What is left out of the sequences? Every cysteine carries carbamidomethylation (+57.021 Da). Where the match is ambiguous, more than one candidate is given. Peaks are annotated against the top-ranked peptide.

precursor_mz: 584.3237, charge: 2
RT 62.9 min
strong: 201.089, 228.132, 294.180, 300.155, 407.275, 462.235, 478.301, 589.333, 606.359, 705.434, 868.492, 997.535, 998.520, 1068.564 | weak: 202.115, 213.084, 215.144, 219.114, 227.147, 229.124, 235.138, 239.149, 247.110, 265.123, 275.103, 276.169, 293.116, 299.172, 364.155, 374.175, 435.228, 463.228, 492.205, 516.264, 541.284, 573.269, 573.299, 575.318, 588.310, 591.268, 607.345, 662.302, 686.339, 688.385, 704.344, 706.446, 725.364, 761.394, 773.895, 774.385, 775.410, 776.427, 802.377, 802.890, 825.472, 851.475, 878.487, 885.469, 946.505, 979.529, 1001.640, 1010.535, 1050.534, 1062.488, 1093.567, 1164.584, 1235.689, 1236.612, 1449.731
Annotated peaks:
- 294.180: y2
- 478.301: y4
- 606.359: y5
- 705.434: y6
- 868.492: y7
- 997.535: y8
- 1068.564: y9
- 300.155: b3
- 276.169: y2-H2O
- 589.333: y5-NH3
- 851.475: y7-NH3
- 979.529: y8-H2O
- 575.318: precursor-H2O++
- 228.132: internal-VQ
- 299.172: internal-VQA
- 462.235: internal-YVQA
Sequence: VAEYVQALFK
Reliability: 99%
Close rivals: none in contention
Modified residues: none; Chemical formula: C56H86N12O15; Theoretical neutral mass: 1166.6336 Da; Mass error: -0.6 ppm; Bond coverage: 7 of 9; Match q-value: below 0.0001

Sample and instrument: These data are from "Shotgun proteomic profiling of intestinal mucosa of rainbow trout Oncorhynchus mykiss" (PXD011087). The specimen is from Oncorhynchus mykiss. Rainbow trout were bath-exposed to Yersinia ruckeri biotype 1 (CSF007-82) or biotype 2 (A7959-11), or mock-exposed to sterile broth, and the posterior intestinal mucosa was sampled to profile proteome changes. Pools of three fish form three biological replicates per group; these runs are the information-dependent acquisition runs at 3 days post exposure. Recorded for this sample: material: posterior intestinal mucosa; treatment: Yersinia ruckeri biotype 2 (A7959-11) bath exposure; time: 3 days post exposure; extract: FASP tryptic digest. For digestion, trypsin was used. Recorded on TripleTOF 5600.